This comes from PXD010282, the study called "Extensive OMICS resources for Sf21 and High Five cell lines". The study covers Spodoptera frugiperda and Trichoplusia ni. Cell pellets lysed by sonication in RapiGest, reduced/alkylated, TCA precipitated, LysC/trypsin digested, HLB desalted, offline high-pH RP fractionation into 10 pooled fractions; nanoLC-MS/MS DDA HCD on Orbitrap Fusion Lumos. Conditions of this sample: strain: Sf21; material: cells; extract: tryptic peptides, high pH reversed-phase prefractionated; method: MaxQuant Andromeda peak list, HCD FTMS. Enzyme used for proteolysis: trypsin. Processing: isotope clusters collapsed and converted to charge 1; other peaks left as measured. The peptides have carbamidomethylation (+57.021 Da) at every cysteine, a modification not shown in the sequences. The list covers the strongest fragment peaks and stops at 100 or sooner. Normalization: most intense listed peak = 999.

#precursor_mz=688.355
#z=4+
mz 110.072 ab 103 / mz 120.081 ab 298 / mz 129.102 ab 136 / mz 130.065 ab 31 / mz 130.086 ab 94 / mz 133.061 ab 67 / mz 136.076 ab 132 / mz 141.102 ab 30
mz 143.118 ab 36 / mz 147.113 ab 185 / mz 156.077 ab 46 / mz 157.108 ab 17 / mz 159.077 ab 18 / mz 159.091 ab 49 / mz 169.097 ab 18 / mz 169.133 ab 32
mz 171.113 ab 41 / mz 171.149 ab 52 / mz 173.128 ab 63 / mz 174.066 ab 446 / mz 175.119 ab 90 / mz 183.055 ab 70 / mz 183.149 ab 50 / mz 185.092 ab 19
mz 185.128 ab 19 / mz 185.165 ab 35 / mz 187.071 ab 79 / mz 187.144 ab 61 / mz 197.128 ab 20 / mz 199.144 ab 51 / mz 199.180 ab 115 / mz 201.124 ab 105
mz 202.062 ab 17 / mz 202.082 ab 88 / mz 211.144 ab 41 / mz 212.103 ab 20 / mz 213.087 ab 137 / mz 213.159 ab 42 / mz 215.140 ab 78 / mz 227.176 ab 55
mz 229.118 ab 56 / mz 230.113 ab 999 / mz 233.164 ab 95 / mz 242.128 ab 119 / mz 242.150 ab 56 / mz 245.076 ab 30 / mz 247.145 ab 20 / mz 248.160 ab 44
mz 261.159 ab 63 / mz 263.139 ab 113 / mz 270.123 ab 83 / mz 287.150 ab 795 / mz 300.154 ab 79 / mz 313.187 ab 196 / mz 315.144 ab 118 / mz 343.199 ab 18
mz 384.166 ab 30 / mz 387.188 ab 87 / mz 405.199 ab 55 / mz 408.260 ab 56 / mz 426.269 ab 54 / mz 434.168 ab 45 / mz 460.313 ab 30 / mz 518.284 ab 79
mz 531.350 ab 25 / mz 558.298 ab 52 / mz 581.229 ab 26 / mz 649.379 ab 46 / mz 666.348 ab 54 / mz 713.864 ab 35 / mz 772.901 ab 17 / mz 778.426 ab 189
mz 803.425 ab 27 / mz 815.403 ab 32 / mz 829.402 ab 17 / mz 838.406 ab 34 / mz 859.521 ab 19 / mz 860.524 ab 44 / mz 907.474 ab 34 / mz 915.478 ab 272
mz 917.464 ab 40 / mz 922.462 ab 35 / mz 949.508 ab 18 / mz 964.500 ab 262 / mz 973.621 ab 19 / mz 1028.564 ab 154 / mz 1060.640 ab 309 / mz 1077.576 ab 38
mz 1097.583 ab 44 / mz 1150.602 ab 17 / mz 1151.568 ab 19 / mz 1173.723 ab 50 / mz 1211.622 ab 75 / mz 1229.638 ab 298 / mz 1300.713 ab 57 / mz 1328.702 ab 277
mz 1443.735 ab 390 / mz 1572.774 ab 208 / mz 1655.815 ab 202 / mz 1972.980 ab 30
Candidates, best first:
#1 RHELIEHLSNVDETLGELFLEEK [firm, 99%]
Mods: none; Calculated monoisotopic mass: 2749.3923 Da; Explained intensity: 39%; Backbone bonds with an ion: 16 of 22; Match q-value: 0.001; Observed mass: 2749.391 Da
Peak assignments:
y1 147.113
y3 405.199
y4 518.284
y7 907.474
y8 964.500
y9 1077.576
b5 649.379
b6 778.426
b7 915.478
b8 1028.564
b9^2+ 558.298
b10 1229.638
b11 1328.702
b12 1443.735
b13 1572.774
b16^2+ 922.462
b17 1972.980
y1-H2O 129.102
y1-NH3 130.086
y3-H2O 387.188
b9-H2O 1097.583
b10-H2O 1211.622
b12-NH3^2+ 713.864
b14-H2O 1655.815
a11 1300.713
internal LGE 300.154
immonium H 110.072
immonium F 120.081